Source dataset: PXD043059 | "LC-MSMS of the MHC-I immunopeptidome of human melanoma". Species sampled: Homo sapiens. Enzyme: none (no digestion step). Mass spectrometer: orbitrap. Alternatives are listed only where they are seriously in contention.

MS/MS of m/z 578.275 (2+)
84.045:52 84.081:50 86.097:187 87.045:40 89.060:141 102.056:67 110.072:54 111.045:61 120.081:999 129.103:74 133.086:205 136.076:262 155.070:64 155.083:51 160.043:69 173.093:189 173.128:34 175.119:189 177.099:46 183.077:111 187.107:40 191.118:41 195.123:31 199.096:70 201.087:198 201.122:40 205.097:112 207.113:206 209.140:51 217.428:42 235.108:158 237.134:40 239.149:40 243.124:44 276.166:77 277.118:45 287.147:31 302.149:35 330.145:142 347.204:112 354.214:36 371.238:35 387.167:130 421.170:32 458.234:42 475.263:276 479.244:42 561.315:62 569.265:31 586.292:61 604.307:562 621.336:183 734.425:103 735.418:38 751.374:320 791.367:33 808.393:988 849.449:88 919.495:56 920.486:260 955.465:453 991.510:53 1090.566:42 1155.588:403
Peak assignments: 175.119 y_1 +R, 276.166 y_2 +T, 347.204 y_3 +A, 475.263 y_4 +Q, 604.307 y_5 +E, 751.374 y_6 +F, 808.393 y_7 +G, 955.465 y_8 +F, 201.087 b_2 +EA, 458.234 y_4-NH3, 586.292 y_5-H2O, 791.367 y_7-NH3, 183.077 b_2-H2O, 330.145 b_3-H2O, 387.167 b_4-H2O, 102.056 a_1, 173.093 a_2, 569.265 p-H2O^2, 205.097 FG internal, 277.118 FE internal, 84.045 E-H2O immonium, 120.081 F immonium
Call: EAFGFEQATR (99%)
Share of listed intensity explained: 59%
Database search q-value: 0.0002
Protein match: Lysine-specific demethylase 5C (KDM5C, P41229)
Protein positions: 381-390
Protein's organism: Homo sapiens
Residues the ladder does not order: E1-A2